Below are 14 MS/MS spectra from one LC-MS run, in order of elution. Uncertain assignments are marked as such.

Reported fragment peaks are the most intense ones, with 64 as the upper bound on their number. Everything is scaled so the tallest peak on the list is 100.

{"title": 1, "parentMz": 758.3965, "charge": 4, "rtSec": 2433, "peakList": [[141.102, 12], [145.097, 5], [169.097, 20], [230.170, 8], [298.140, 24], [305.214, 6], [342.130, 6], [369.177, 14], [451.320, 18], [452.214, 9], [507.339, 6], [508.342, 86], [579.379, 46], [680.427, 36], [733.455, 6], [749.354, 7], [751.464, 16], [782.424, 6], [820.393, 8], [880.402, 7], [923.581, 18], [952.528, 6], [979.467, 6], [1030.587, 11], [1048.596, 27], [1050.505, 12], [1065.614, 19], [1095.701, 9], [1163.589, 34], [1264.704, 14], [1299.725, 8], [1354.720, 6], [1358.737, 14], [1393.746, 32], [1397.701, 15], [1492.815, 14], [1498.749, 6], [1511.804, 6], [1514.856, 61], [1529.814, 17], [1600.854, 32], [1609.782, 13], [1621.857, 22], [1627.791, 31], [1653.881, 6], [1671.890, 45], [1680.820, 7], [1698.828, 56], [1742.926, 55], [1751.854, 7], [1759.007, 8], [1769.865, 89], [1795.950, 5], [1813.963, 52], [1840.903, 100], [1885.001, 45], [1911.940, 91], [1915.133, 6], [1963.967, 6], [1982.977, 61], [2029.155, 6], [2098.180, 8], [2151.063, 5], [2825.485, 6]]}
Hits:
- [+304.2071]-RHS[+79.9663]DVALPHTEAAAAAPAEATAGK[+304.2071]: 0.35
Fragment matches:
* 141.10 = int. AP-CO
* 169.10 = int. AP
* 298.14 = int. PAE
* 305.21 = cleaved tag
* 369.18 = int. APAE
* 451.32 = y_1
* 508.34 = y_2
* 579.38 = y_3
* 680.43 = y_4
* 733.46 = y_5-H2O
* 751.46 = y_5
* 782.42 = b_4-H3PO4
* 880.40 = b_4
* 952.53 = b_6-H3PO4
* 979.47 = b_5
* 1030.59 = y_8-H2O
* 1048.60 = y_8
* 1050.51 = b_6
* 1065.61 = b_7-H3PO4
* 1163.59 = b_7
* 1299.73 = b_9-H3PO4
* 1397.70 = b_9
* 1498.75 = b_10
* 1529.81 = b_11-H3PO4
* 1600.85 = b_12-H3PO4
* 1609.78 = b_11-H2O
* 1627.79 = b_11
* 1671.89 = b_13-H3PO4
* 1680.82 = b_12-H2O
* 1698.83 = b_12
* 1742.93 = b_14-H3PO4
* 1751.85 = b_13-H2O
* 1769.87 = b_13
* 1813.96 = b_15-H3PO4
* 1840.90 = b_14
* 1885.00 = b_16-H3PO4
* 1911.94 = b_15
* 1982.98 = b_16
* 2151.06 = b_18

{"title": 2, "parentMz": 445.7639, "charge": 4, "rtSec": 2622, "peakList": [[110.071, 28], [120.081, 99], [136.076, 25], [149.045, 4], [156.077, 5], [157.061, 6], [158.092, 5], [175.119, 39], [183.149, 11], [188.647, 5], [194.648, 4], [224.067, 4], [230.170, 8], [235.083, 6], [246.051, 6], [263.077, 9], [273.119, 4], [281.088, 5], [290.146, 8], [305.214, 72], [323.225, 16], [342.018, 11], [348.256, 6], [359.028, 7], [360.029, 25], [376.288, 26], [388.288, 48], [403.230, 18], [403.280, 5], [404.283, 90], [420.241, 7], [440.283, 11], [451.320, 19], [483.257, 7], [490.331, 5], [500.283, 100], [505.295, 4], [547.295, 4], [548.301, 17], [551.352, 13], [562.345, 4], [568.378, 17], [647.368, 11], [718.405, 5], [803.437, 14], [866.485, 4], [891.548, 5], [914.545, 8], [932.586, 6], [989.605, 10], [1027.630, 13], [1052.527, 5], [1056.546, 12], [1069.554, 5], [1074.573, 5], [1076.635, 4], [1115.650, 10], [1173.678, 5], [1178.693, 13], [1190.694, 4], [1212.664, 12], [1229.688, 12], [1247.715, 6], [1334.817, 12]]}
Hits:
- [+304.2071]-VFNGS[-18.0106]GK[+304.2071]PIDR: 0.80
Fragment matches:
* 120.08 = immonium F
* 158.09 = y_1-NH3
* 175.12 = y_1
* 273.12 = y_2-NH3
* 290.15 = y_2
* 305.21 = cleaved tag
* 376.29 = a_1
* 403.23 = y_3
* 404.28 = b_1
* 483.26 = y_4-NH3
* 490.33 = int. GK[+304.2071]
* 500.28 = y_4
* 551.35 = b_2
* 932.59 = y_5
* 989.61 = y_6
* 1115.65 = y_8
* 1212.66 = y_9-NH3
* 1229.69 = y_9

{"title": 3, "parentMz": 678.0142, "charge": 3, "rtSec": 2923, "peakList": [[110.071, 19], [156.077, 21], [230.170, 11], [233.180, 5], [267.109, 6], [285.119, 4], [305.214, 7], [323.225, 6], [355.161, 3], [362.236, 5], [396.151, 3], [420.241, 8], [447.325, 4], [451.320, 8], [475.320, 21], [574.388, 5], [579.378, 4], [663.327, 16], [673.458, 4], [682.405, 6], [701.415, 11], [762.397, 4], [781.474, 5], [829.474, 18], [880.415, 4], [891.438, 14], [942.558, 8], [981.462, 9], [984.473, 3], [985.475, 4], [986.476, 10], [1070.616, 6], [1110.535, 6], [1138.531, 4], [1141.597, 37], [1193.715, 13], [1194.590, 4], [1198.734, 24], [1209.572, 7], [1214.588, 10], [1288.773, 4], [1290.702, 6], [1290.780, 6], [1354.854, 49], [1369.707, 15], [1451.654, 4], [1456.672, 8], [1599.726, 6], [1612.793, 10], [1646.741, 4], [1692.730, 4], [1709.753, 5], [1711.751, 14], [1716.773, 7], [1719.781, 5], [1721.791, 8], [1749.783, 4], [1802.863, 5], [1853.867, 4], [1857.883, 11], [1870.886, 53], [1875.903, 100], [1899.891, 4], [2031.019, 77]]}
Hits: no reliable match

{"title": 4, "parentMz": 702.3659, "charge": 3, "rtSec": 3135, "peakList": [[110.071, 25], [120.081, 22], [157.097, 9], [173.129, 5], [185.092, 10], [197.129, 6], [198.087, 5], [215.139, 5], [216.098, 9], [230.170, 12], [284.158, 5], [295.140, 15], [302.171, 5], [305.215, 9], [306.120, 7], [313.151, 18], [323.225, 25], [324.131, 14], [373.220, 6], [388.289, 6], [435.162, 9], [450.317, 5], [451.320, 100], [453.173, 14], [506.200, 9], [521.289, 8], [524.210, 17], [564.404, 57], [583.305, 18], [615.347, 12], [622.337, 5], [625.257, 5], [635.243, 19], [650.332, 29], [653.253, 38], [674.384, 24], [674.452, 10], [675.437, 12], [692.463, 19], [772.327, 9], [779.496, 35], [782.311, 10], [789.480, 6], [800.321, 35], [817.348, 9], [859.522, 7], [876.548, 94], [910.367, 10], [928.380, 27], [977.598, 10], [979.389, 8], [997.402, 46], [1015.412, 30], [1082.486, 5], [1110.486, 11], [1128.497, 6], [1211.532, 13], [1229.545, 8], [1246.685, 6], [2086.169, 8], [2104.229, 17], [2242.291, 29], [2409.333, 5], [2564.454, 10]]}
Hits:
- EGHEAEFQSLTPSQIK[+304.2071]: 0.99
Organism: Rattus norvegicus
Fragment matches:
* 110.07 = immonium H
* 120.08 = immonium F
* 157.10 = int. PS-CO
* 185.09 = int. PS
* 197.13 = int. LT-H2O
* 198.09 = int. QS-H2O
* 215.14 = int. LT
* 216.10 = int. QS
* 295.14 = int. PSQ-H2O
* 302.17 = int. SLT
* 305.22 = cleaved tag
* 306.12 = b_3-H2O
* 313.15 = int. PSQ
* 324.13 = b_3
* 435.16 = b_4-H2O
* 451.32 = y_1
* 453.17 = b_4
* 506.20 = b_5-H2O
* 524.21 = b_5
* 564.40 = y_2
* 625.26 = a_6
* 635.24 = b_6-H2O
* 653.25 = b_6
* 674.45 = y_3-H2O
* 675.44 = y_3-NH3
* 692.46 = y_3
* 772.33 = a_7
* 779.50 = y_4
* 782.31 = b_7-H2O
* 800.32 = b_7
* 859.52 = y_5-NH3
* 876.55 = y_5
* 910.37 = b_8-H2O
* 928.38 = b_8
* 977.60 = y_6
* 997.40 = b_9-H2O
* 1015.41 = b_9
* 1110.49 = b_10-H2O
* 1128.50 = b_10
* 1211.53 = b_11-H2O
* 1229.55 = b_11

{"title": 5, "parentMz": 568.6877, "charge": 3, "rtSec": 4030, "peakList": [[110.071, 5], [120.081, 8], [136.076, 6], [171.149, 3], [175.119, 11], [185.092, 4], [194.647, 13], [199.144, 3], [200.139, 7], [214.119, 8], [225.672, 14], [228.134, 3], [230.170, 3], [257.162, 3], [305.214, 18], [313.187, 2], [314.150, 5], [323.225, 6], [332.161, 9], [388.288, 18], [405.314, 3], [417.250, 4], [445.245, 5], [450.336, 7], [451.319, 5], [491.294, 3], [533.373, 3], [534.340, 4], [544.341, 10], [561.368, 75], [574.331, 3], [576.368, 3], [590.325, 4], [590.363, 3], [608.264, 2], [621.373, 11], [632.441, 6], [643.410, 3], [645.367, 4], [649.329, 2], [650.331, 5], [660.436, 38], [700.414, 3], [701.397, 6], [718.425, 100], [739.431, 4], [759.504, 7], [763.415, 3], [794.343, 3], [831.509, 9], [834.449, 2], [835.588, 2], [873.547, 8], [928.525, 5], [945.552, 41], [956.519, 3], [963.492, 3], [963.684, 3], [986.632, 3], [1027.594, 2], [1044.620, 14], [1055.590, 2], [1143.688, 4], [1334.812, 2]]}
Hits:
- K[+304.2071]QVVNIPSFIVR: 0.90
- [+304.2071]-KQVVNIPSFIVR: 0.05
The site of the modification is ambiguous.
Fragment matches (first sequence):
* 120.08 = immonium F
* 171.15 = int. VV-CO
* 175.12 = y_1
* 185.09 = int. PS
* 199.14 = int. VV
* 200.14 = int. QV-CO
* 214.12 = int. VN
* 228.13 = int. QV
* 257.16 = y_2-NH3
* 305.21 = cleaved tag
* 313.19 = int. VVN
* 314.15 = int. PSF-H2O
* 332.16 = int. PSF
* 405.31 = a_1
* 445.25 = int. IPSF
* 533.37 = a_2
* 534.34 = y_4
* 544.34 = b_2-NH3
* 561.37 = b_2
* 621.37 = y_5
* 632.44 = a_3
* 643.41 = b_3-NH3
* 660.44 = b_3
* 700.41 = y_6-H2O
* 701.40 = y_6-NH3
* 718.43 = y_6
* 759.50 = b_4
* 831.51 = y_7
* 873.55 = b_5
* 928.53 = y_8-NH3
* 945.55 = y_8
* 986.63 = b_6
* 1027.59 = y_9-NH3
* 1044.62 = y_9
* 1143.69 = y_10

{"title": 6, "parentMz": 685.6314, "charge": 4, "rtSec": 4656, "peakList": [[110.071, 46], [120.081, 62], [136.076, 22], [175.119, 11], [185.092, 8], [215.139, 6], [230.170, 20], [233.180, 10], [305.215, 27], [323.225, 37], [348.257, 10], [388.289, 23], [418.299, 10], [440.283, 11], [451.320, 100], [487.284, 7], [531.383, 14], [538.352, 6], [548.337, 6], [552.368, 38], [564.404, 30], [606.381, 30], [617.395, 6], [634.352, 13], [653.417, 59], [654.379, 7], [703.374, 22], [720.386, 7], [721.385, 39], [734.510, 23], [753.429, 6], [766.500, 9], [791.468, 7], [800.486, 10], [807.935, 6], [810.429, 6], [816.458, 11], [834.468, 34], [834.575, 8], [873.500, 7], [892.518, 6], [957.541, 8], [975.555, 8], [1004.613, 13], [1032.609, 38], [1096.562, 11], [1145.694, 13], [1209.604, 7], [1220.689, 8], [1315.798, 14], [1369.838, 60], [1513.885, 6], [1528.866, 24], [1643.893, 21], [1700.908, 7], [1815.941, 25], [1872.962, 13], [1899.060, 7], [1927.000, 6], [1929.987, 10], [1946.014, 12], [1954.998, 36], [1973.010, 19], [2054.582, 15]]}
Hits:
- [+304.2071]-E[-18.0106]AFSLFDK[+304.2071]DGDGTITTK[+304.2071]: 0.85
Fragment matches:
* 120.08 = immonium F
* 215.14 = int. TI
* 305.22 = cleaved tag
* 451.32 = y_1
* 487.28 = b_2
* 548.34 = int. DK[+304.2071]
* 552.37 = y_2
* 634.35 = b_3
* 653.42 = y_3
* 703.37 = b_4-H2O
* 720.39 = int. DK[+304.2071]DG
* 721.39 = b_4
* 766.50 = y_4
* 810.43 = int. FDK[+304.2071]D
* 816.46 = b_5-H2O
* 834.47 = b_5
* 1096.56 = b_7
* 1528.87 = b_8
* 1643.89 = b_9
* 1700.91 = b_10
* 1815.94 = b_11
* 1872.96 = b_12

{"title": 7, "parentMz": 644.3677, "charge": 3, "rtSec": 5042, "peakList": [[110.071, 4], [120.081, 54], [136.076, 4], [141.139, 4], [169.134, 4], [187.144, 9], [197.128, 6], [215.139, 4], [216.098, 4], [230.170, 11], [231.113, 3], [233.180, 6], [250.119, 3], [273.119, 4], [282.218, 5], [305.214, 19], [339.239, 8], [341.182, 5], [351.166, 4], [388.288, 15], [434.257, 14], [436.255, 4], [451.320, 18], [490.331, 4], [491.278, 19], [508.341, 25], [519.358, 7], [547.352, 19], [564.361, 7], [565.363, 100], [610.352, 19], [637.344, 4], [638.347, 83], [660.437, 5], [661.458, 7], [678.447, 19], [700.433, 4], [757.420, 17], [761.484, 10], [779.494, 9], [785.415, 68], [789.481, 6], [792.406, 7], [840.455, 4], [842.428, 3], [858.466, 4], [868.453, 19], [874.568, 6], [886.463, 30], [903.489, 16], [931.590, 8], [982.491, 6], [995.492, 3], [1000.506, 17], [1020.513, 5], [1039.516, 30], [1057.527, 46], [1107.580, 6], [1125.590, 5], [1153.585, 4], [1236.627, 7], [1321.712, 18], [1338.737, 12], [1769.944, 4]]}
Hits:
- [+304.2071]-EGFFTNGLT[-18.0106]LGGK[+304.2071]: 0.80
Fragment matches:
* 120.08 = immonium F
* 169.13 = int. LT[-18.0106]-CO
* 197.13 = int. LT[-18.0106]
* 216.10 = int. TN
* 273.12 = int. TNG
* 305.21 = cleaved tag
* 434.26 = b_1
* 451.32 = y_1
* 490.33 = y_2-H2O
* 491.28 = b_2
* 508.34 = y_2
* 547.35 = y_3-H2O
* 565.36 = y_3
* 610.35 = a_3
* 638.35 = b_3
* 660.44 = y_4-H2O
* 678.45 = y_4
* 757.42 = a_4
* 761.48 = y_5
* 785.42 = b_4
* 858.47 = a_5
* 868.45 = b_5-H2O
* 874.57 = y_6
* 886.46 = b_5
* 931.59 = y_7
* 982.49 = b_6-H2O
* 1000.51 = b_6
* 1039.52 = b_7-H2O
* 1057.53 = b_7
* 1153.59 = b_8-NH3
* 1236.63 = b_9-NH3

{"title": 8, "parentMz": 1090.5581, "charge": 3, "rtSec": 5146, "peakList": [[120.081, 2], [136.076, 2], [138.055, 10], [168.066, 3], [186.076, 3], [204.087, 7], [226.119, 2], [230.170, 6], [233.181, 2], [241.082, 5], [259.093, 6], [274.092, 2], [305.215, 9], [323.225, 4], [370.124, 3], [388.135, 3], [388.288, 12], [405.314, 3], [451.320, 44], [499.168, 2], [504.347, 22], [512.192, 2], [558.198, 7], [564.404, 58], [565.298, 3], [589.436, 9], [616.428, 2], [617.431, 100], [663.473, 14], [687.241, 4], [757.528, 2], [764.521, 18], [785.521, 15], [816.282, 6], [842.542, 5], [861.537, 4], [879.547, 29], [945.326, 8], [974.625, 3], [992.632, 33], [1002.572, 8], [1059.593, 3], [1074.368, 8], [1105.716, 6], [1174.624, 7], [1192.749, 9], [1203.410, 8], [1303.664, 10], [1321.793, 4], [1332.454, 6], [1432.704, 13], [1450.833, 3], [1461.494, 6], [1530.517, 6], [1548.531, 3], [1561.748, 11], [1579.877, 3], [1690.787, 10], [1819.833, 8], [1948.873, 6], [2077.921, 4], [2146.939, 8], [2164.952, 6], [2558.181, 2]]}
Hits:
- K[+304.2071]AIPAGC[+57.0215]GDEEEEEEESILDTVLK[+304.2071]: 0.99
Organism: Rattus norvegicus
Fragment matches:
* 226.12 = int. PAG
* 241.08 = int. EE-H2O
* 259.09 = int. EE
* 305.22 = cleaved tag
* 370.12 = int. EEE-H2O
* 388.14 = int. EEE
* 405.31 = a_1
* 451.32 = y_1
* 504.35 = b_2
* 558.20 = int. PAGC[+57.0215]GD
* 564.40 = y_2
* 589.44 = a_3
* 617.43 = b_3
* 663.47 = y_3
* 757.53 = a_5
* 764.52 = y_4
* 785.52 = b_5
* 842.54 = b_6
* 861.54 = y_5-H2O
* 879.55 = y_5
* 974.63 = y_6-H2O
* 992.63 = y_6
* 1002.57 = b_7
* 1059.59 = b_8
* 1105.72 = y_7
* 1174.62 = b_9
* 1192.75 = y_8
* 1303.66 = b_10
* 1321.79 = y_9
* 1432.70 = b_11
* 1450.83 = y_10
* 1561.75 = b_12
* 1579.88 = y_11
* 1690.79 = b_13
* 1819.83 = b_14
* 1948.87 = b_15
* 2077.92 = b_16
* 2146.94 = b_17-H2O
* 2164.95 = b_17

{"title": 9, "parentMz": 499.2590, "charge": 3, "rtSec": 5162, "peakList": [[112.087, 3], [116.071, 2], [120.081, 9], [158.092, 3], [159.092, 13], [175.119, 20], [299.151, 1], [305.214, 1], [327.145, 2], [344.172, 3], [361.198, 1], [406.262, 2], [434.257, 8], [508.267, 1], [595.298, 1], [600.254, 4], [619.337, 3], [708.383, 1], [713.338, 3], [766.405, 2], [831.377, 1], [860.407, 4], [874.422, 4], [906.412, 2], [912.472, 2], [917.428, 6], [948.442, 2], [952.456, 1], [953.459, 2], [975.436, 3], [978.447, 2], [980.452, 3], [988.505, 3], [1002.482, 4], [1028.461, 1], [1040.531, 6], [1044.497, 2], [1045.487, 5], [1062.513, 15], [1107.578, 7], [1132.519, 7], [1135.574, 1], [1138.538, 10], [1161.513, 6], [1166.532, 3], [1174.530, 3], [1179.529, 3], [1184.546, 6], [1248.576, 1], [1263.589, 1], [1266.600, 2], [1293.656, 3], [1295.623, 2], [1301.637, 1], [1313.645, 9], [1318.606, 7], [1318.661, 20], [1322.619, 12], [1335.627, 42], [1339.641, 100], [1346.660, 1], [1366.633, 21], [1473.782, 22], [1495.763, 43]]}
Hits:
- [+304.2071]-EQGFLSFWR plus a sodium ion in place of a proton (+21.982 Da), site not determined: 0.40
Fragment matches:
* 112.09 = immonium R-NH3
* 120.08 = immonium F
* 158.09 = y_1-NH3
* 159.09 = immonium W
* 175.12 = y_1
* 305.21 = cleaved tag
* 344.17 = y_2-NH3
* 361.20 = y_2
* 508.27 = y_3
* 595.30 = y_4
* 708.38 = y_5
* 912.47 = y_7
* 988.51 = b_6
* 1040.53 = y_8
* 1107.58 = a_7
* 1135.57 = b_7
* 1495.76 = p

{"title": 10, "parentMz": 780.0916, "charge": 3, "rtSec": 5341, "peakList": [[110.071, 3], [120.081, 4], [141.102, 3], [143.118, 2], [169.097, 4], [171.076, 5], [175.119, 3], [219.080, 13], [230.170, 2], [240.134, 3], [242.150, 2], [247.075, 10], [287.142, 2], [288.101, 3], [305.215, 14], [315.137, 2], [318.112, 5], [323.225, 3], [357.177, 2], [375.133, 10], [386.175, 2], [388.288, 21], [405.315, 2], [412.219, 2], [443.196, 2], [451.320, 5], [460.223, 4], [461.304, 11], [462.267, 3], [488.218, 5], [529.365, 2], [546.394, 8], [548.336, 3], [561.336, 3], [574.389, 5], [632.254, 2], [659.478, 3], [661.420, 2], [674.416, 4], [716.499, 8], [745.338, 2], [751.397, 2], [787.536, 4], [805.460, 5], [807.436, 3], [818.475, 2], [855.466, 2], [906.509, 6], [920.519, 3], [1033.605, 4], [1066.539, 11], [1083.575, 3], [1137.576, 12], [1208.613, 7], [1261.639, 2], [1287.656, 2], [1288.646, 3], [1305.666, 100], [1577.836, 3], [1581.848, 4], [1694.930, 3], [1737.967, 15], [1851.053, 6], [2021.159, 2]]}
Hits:
- DMAGLLK[+304.2071]PAAC[+57.0215]TMLVSSLR: 0.99
Organism: Rattus norvegicus
Fragment matches:
* 141.10 = int. PA-CO
* 169.10 = int. PA
* 175.12 = y_1
* 219.08 = a_2
* 240.13 = int. PAA
* 242.15 = int. AGL
* 247.08 = b_2
* 305.22 = cleaved tag
* 318.11 = b_3
* 375.13 = b_4
* 460.22 = a_5
* 462.27 = y_4
* 488.22 = b_5
* 546.39 = int. LK[+304.2071]
* 561.34 = y_5
* 632.25 = int. PAAC[+57.0215]TM
* 659.48 = int. LLK[+304.2071]
* 674.42 = y_6
* 716.50 = int. GLLK[+304.2071]
* 805.46 = y_7
* 906.51 = y_8
* 1033.61 = b_7
* 1066.54 = y_9
* 1137.58 = y_10
* 1208.61 = y_11
* 1287.66 = y_12-H2O
* 1288.65 = y_12-NH3
* 1305.67 = y_12
* 1737.97 = y_13
* 1851.05 = y_14
* 2021.16 = y_16

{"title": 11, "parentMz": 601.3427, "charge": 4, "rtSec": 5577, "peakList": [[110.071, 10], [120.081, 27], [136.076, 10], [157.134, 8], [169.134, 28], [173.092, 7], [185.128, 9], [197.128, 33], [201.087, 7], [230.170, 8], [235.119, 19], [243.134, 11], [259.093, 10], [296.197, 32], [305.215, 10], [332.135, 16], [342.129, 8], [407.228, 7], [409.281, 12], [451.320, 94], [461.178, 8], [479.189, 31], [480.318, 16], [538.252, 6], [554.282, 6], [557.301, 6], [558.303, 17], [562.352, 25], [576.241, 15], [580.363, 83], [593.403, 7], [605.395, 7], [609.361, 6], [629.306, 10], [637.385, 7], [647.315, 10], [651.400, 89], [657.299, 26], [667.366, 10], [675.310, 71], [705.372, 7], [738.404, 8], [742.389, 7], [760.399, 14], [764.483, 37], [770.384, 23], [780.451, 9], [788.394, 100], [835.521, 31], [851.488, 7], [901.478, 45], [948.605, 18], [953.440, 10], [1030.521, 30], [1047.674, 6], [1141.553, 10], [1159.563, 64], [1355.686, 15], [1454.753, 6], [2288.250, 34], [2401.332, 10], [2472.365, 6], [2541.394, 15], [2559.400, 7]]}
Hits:
- HPDEPVLLEEPVVLALAEK[+304.2071]: 0.99
Organism: Rattus norvegicus
Fragment matches:
* 110.07 = immonium H
* 157.13 = int. LA-CO
* 169.13 = int. PV-CO
* 173.09 = int. AE-CO
* 185.13 = int. LA
* 197.13 = int. PV
* 201.09 = int. AE
* 235.12 = b_2
* 243.13 = int. LE
* 259.09 = int. EE
* 296.20 = int. PVV
* 305.22 = cleaved tag
* 332.14 = b_3-H2O
* 342.13 = int. PDE
* 409.28 = int. PVVL
* 451.32 = y_1
* 461.18 = b_4-H2O
* 479.19 = b_4
* 480.32 = int. PVVLA
* 538.25 = int. PDEPV
* 562.35 = y_2-H2O
* 576.24 = b_5
* 580.36 = y_2
* 593.40 = int. PVVLAL
* 647.32 = a_6
* 651.40 = y_3
* 657.30 = b_6-H2O
* 675.31 = b_6
* 760.40 = a_7
* 764.48 = y_4
* 770.38 = b_7-H2O
* 788.39 = b_7
* 835.52 = y_5
* 901.48 = b_8
* 948.61 = y_6
* 1030.52 = b_9
* 1047.67 = y_7
* 1141.55 = b_10-H2O
* 1159.56 = b_10
* 1355.69 = b_12
* 1454.75 = b_13

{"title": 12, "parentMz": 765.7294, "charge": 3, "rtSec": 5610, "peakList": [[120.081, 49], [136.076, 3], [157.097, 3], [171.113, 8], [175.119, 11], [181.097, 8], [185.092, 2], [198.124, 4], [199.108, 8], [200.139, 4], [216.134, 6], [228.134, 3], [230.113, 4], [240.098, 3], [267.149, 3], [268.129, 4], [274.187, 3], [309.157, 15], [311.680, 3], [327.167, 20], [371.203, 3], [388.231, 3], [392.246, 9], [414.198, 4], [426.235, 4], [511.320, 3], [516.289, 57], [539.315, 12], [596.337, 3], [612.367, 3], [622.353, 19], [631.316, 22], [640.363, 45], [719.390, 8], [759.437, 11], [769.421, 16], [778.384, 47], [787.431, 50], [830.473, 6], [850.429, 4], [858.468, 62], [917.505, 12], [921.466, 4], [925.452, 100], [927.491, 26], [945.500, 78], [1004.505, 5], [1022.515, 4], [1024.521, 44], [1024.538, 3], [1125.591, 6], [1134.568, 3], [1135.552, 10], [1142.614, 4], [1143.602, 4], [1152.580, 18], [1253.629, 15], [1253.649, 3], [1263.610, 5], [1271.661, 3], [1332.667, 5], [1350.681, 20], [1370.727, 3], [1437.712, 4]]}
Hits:
- [+304.2071]-SFTFASPTQVFFDGANVR: 0.99
Fragment matches:
* 120.08 = immonium F
* 157.10 = int. SP-CO
* 171.11 = int. PT-CO
* 175.12 = y_1
* 181.10 = int. PT-H2O
* 185.09 = int. SP
* 199.11 = int. PT
* 200.14 = int. QV-CO
* 228.13 = int. QV
* 230.11 = int. TQ
* 274.19 = y_2
* 309.16 = int. PTQ-H2O
* 327.17 = int. PTQ
* 371.20 = y_3-NH3
* 388.23 = y_3
* 392.25 = b_1
* 414.20 = int. SPTQ
* 426.24 = int. PTQV
* 511.32 = a_2
* 516.29 = y_5
* 539.32 = b_2
* 612.37 = a_3
* 622.35 = b_3-H2O
* 631.32 = y_6
* 640.36 = b_3
* 759.44 = a_4
* 769.42 = b_4-H2O
* 778.38 = y_7
* 787.43 = b_4
* 830.47 = a_5
* 858.47 = b_5
* 917.51 = a_6
* 925.45 = y_8
* 927.49 = b_6-H2O
* 945.50 = b_6
* 1024.52 = y_9
* 1024.54 = b_7-H2O
* 1125.59 = b_8-H2O
* 1134.57 = y_10-H2O
* 1135.55 = y_10-NH3
* 1143.60 = b_8
* 1152.58 = y_10
* 1253.63 = y_11
* 1253.65 = b_9-H2O
* 1271.66 = b_9
* 1332.67 = y_12-H2O
* 1350.68 = y_12
* 1370.73 = b_10
* 1437.71 = y_13

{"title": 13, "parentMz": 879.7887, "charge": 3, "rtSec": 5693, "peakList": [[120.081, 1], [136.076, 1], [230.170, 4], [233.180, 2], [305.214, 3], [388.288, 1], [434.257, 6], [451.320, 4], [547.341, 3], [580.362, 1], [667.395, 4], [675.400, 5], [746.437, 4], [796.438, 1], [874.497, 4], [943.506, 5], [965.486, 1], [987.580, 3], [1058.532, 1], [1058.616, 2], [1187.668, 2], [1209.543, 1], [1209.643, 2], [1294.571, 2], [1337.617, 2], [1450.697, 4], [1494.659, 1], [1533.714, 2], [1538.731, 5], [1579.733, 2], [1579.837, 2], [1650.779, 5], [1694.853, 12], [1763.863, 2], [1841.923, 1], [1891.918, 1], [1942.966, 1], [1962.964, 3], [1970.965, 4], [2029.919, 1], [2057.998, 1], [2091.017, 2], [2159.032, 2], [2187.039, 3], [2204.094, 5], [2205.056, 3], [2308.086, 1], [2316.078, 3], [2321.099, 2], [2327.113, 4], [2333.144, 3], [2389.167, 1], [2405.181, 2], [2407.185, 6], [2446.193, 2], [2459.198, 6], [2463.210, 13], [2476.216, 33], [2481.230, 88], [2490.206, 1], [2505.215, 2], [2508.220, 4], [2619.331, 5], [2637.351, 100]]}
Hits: none found

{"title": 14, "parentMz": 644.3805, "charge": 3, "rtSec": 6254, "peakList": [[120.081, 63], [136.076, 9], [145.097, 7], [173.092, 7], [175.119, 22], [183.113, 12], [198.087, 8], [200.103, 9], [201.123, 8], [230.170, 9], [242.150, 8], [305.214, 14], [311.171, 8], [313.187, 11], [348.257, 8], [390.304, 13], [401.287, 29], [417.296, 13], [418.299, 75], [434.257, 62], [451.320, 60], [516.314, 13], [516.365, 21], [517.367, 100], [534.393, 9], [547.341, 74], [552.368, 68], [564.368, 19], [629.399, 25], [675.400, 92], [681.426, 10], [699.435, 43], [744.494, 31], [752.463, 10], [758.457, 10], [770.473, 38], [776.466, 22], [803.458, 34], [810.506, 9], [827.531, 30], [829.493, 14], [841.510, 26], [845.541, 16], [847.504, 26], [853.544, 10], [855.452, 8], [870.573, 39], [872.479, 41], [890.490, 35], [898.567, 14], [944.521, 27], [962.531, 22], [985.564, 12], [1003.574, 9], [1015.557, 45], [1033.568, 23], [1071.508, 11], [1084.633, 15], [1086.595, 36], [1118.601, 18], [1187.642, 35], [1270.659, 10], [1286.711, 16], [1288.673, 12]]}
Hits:
- [+304.2071]-IVQVTAAD[-18.0106]AFLDLIR: 0.75
Fragment matches:
* 120.08 = immonium F
* 145.10 = int. TA-CO
* 173.09 = int. TA
* 175.12 = y_1
* 183.11 = int. VT-H2O
* 201.12 = int. VT
* 305.21 = cleaved tag
* 390.30 = a_1
* 401.29 = y_3
* 418.30 = b_1
* 516.31 = y_4
* 517.37 = b_2
* 629.40 = y_5
* 744.49 = b_4
* 758.46 = y_6-H2O
* 776.47 = y_6
* 827.53 = b_5-H2O
* 829.49 = y_7-H2O
* 845.54 = b_5
* 847.50 = y_7
* 898.57 = b_6-H2O
* 944.52 = y_8
* 1015.56 = y_9
* 1084.63 = b_8
* 1086.60 = y_10
* 1187.64 = y_11
* 1286.71 = y_12

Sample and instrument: This sample is of Rattus norvegicus origin. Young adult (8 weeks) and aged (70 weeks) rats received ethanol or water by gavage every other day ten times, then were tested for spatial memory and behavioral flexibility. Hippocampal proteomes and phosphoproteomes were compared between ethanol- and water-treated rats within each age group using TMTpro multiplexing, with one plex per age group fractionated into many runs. Digestion: trypsin. Run on Q Exactive HF.